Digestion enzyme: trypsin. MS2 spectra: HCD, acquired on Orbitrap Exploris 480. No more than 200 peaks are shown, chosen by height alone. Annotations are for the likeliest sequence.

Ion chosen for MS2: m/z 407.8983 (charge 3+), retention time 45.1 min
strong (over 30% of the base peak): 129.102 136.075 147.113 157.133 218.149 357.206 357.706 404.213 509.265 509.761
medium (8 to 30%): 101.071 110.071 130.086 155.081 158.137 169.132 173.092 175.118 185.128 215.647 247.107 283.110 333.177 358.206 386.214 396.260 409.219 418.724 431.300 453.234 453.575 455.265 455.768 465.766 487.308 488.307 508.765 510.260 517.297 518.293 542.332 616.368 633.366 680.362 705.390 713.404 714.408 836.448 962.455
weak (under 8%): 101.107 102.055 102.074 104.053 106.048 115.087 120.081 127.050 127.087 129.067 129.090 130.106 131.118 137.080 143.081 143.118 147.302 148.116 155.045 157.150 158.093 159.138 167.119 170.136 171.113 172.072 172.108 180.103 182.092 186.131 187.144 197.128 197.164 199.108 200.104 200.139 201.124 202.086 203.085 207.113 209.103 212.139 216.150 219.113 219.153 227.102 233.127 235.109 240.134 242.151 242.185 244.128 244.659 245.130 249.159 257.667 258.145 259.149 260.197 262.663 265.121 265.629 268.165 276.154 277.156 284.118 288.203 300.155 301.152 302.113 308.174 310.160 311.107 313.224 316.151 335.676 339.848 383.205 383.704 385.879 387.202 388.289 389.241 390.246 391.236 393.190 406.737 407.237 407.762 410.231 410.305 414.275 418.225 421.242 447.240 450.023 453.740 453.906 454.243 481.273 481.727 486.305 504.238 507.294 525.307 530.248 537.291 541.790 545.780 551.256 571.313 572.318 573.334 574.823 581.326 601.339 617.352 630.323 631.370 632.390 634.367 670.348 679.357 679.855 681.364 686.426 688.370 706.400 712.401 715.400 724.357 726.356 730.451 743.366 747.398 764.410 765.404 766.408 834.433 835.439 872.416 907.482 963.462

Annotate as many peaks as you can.
- 147.113: y1
- 218.149: y2
- 333.177: y3
- 404.213: y4
- 517.297: y5
- 680.362: y6
- 242.185: b2
- 313.224: b3
- 414.275: b4
- 542.332: b5
- 705.390: b6
- 129.102: y1-H2O
- 130.086: y1-NH3
- 200.139: y2-H2O
- 201.124: y2-NH3
- 316.151: y3-NH3
- 396.260: b4-H2O
- 525.307: b5-NH3
- 262.663: b5-H2O++
- 688.370: b6-NH3
- 101.107: a1
- 300.155: LAD internal
- 301.152: ATQ internal
- 101.071: immonium Q
- 136.075: immonium Y
- 102.074: immonium Q iso1
- 130.106: y1-H2O iso1
- 137.080: immonium Y iso1
- 148.116: y1 iso1
- 219.153: y2 iso1
- 681.364: y6 iso1

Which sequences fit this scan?
KLATQYLADAK, 99%

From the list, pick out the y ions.
y1, y2, y3, y4, y5 and y6.

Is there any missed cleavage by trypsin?
1 skipped, after K1.

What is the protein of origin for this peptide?
Protein translocase subunit SecA (secA, A0A6N2WLR3, Bacteroides intestinalis), residues 342 to 352.

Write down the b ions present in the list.
b2, b3, b4, b5 and b6.